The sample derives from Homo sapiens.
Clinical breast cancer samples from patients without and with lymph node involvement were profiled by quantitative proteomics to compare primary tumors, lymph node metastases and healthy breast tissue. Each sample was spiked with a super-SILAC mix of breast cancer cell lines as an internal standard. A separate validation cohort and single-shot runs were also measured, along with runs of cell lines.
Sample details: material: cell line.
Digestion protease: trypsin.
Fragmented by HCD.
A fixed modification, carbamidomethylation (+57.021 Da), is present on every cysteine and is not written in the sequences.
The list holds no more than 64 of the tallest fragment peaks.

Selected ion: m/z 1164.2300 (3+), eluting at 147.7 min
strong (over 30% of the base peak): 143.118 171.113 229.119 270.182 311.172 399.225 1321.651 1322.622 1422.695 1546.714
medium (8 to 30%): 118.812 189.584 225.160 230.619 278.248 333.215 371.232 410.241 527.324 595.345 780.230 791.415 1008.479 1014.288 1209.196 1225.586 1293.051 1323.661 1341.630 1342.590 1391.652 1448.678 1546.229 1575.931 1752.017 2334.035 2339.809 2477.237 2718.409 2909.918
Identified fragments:
  333.215 y3 +SVK
  1321.651 y12
  1422.695 y13 +T
  1391.652 y26(2+)
  1448.678 y27(2+) +N
  171.113 b2 +GL
  270.182 b3 +V
  399.225 b4 +E
  595.345 b6 +PV
  143.118 a2
  371.232 a4
  229.119 int. VE
  311.172 int. PVN
  410.241 int. PVNV
Top hit: GLVEPVNVVDN(+0.98)GDGTHTVTYTPSQEGPYMVSVK [favoured] or GLVEPVN(+0.98)VVDNGDGTHTVTYTPSQEGPYMVSVK [outside chance]
These differ only in where the modification sits.
Source protein: Filamin-B (FLNB, O75369); Position in protein: 1464-1496; Neutral mass: 3489.668 Da